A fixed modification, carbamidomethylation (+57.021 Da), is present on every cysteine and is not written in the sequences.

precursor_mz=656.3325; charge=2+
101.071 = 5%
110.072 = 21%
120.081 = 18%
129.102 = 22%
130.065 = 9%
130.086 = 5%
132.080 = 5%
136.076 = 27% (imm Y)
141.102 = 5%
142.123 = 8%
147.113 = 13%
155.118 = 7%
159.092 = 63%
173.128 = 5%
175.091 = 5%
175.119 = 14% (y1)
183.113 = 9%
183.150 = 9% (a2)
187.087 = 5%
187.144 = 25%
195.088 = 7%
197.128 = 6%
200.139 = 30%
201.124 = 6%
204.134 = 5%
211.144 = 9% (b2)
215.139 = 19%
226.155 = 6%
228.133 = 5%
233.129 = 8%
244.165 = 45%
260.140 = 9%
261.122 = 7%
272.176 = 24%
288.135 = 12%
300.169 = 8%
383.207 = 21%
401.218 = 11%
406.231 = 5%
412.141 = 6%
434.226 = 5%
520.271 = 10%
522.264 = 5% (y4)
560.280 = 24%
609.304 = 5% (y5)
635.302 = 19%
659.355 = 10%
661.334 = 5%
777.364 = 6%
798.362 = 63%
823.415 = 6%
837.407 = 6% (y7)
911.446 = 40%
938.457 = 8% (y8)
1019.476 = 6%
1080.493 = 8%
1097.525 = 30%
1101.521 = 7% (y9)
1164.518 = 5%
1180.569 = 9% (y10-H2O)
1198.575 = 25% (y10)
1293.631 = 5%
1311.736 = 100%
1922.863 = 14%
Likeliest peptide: LPYTDLSSM[Oxidation]IR (90%)
Modifications: oxidation on M9; Elemental formula: C57H94N14O19S; Matched intensity: 13%; Bond coverage: 7 of 10; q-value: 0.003; Neutral mass: 1310.650 Da; Residues whose order the peaks leave open: D5-L6, S8-I10

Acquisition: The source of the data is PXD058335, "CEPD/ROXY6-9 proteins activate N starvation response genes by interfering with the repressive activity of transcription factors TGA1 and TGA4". The sample originates from Arabidopsis thaliana. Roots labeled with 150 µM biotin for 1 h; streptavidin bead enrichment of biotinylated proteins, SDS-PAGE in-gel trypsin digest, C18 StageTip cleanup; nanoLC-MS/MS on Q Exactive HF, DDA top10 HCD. Sample conditions: strain: Col-0; material: root; treatment: biotin 150 µM, 1 h; extract: streptavidin pull-down of biotinylated proteins. The peptides result from digestion with trypsin. MS instrument: Q Exactive HF. The peak lists were processed by MaxQuant, which moves fragments of known charge to their 1+ m/z.